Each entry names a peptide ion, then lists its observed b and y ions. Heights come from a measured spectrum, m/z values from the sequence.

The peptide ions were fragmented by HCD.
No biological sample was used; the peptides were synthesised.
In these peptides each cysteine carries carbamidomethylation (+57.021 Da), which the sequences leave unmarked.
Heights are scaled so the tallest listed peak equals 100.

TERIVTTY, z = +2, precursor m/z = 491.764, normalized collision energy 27
182.081,100.00 y1
231.098,3.00 b2
283.129,58.01 y2
300.179,3.00 b5++
350.703,3.00 b6++
384.177,8.00 y3
387.199,7.00 b3
401.227,3.00 b7++
483.245,2.00 y4
500.283,12.00 b4
599.351,64.99 b5
700.399,73.00 b6
752.430,9.00 y6
801.446,85.01 b7
881.473,3.00 y7

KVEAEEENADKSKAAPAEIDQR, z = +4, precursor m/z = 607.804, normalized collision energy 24
303.178,100.00 y2
414.714,100.00 y7++
418.204,33.33 y3
531.289,33.33 y4
709.346,100.00 b20+++
734.349,66.65 y20+++
767.372,66.65 y21+++
800.894,66.65 b15++

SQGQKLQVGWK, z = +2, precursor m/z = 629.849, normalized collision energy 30
147.113,52.98 y1
216.098,75.00 b2
273.119,16.00 b3
333.192,26.00 y2
390.214,58.98 y3
401.178,12.00 b4
463.756,3.00 b9++
489.282,33.01 y4
522.303,64.01 y9++
529.273,6.00 b5
556.796,4.00 b10++
586.333,14.00 y10++
617.341,25.00 y5
642.357,18.01 b6
730.425,56.98 y6
770.416,15.00 b7
858.520,48.00 y7
869.484,22.00 b8
926.505,26.00 b9
986.578,13.00 y8
1043.600,100.00 y9
1112.585,14.00 b10

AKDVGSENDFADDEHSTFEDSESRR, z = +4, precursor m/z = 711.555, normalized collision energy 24
200.139,62.50 b2
315.166,25.00 b3
317.667,37.50 y5++
414.235,37.50 b4
450.873,12.50 y11+++
458.704,12.50 b9++
493.887,25.00 y12+++
532.238,25.00 b10++
570.571,12.50 y14+++
594.250,12.50 y15+++
607.276,37.50 y10++
643.273,37.50 y16+++
675.805,25.00 y11++
719.630,25.00 y18+++
740.327,12.50 y12++
791.655,25.00 y20+++
797.840,25.00 y13++
810.662,100.00 y21+++
843.685,50.00 y22+++
855.354,75.00 y14++
882.027,87.50 y23+++
890.872,87.50 y15++
916.401,25.00 b9
964.406,37.50 y16++
1021.920,25.00 y17++
1078.941,12.50 y18++
1105.443,12.50 b20++
1215.489,25.00 y21++

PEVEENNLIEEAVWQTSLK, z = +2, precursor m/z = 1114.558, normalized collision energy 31
147.113,13.05 y1
227.103,100.00 b2
260.197,8.70 y2
326.171,41.31 b3
347.229,15.22 y3
448.277,34.79 y4
455.214,34.79 b4
576.335,30.44 y5
584.256,21.74 b5
698.299,23.91 b6
762.414,56.54 y6
812.342,13.05 b7
861.483,19.57 y7
925.426,17.40 b8
932.520,19.57 y8
1038.510,6.52 b9
1061.563,17.40 y9
1167.553,6.52 b10
1190.605,36.96 y10
1303.689,32.62 y11
1367.633,4.35 b12
1416.773,6.52 y12
1530.816,6.52 y13
1644.859,4.35 y14

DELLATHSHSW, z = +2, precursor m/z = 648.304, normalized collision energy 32
205.097,9.00 y1
245.077,100.00 b2
292.129,16.00 y2
358.161,56.98 b3
377.667,2.00 y6++
413.186,4.00 y7++
429.188,15.00 y3
469.728,10.00 y8++
471.245,9.00 b4
502.743,3.00 b9++
516.220,18.01 y4
526.270,9.00 y9++
542.282,3.00 b5
546.259,5.00 b10++
590.791,1.00 y10++
643.330,1.00 b6
653.279,15.00 y5
754.327,26.00 y6
780.389,2.00 b7
825.364,47.00 y7
867.421,3.00 b8
938.448,33.01 y8
1004.480,4.00 b9
1051.532,10.00 y9
1091.512,2.00 b10

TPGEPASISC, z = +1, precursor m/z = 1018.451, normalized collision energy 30
199.108,6.00 b2
256.129,24.00 b3
266.081,16.00 y2
385.172,35.01 b4
466.197,7.00 y4
553.262,12.00 b6
634.286,100.00 y6
640.294,15.00 b7
753.378,18.01 b8
840.410,9.00 b9
917.403,18.01 y9

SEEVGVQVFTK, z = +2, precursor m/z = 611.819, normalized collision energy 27
147.113,4.00 y1
217.082,60.99 b2
248.160,8.00 y2
346.124,62.99 b3
395.229,14.00 y3
439.261,2.00 y8++
445.193,10.00 b4
494.297,10.00 y4
502.214,4.00 b5
503.782,1.00 y9++
601.283,3.00 b6
622.356,22.00 y5
721.424,12.00 y6
729.341,2.00 b7
778.446,100.00 y7
828.410,2.00 b8
877.514,42.99 y8
1006.557,40.99 y9

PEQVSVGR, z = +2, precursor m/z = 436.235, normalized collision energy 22
175.119,2.00 y1
227.103,71.00 b2
232.140,9.00 y2
323.188,5.00 y6++
331.209,8.00 y3
355.161,40.99 b3
387.709,3.00 y7++
418.241,52.98 y4
454.230,17.00 b4
517.309,46.00 y5
541.262,3.00 b5
645.368,100.00 y6
774.410,36.01 y7

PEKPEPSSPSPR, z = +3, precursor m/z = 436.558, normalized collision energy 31
175.119,11.00 y1
227.103,38.99 b2
228.632,38.99 y4++
272.172,15.00 y2
339.676,15.00 b6++
355.198,21.00 b3
359.204,20.00 y3
364.190,18.99 y7++
383.193,14.00 b7++
456.257,100.00 y4
543.289,54.98 y5
581.293,17.00 b5
630.321,46.00 y6
727.373,36.01 y7
953.469,9.00 y9

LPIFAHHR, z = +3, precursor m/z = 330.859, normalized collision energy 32
156.593,6.00 y2++
175.119,50.98 y1
211.144,21.00 b2
225.122,40.99 y3++
260.641,20.00 y4++
312.178,56.01 y2
334.175,33.01 y5++
390.717,18.99 y6++
439.243,6.00 y7++
449.237,39.99 y3
520.274,71.00 y4
667.342,100.00 y5
780.426,47.00 y6

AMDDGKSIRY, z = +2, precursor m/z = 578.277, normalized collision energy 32
182.081,9.00 y1
203.085,20.00 b2
318.112,8.00 b3
338.182,9.00 y2
362.211,14.00 y6++
419.725,26.00 y7++
433.139,4.00 b4
451.266,6.00 y3
477.238,37.01 y8++
487.740,6.00 b9++
538.298,52.98 y4
542.758,46.00 y9++
666.393,12.00 y5
723.415,56.98 y6
838.442,37.99 y7
953.469,100.00 y8
1084.509,5.00 y9

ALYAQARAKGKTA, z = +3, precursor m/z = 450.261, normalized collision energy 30
185.128,12.00 b2
191.103,4.00 y2
348.192,1.00 b3
376.219,3.00 y4
401.748,2.00 y8++
465.778,10.00 y9++
501.296,34.01 y10++
582.828,100.00 y11++
639.370,8.00 y12++
802.489,2.00 y8
930.548,1.00 y9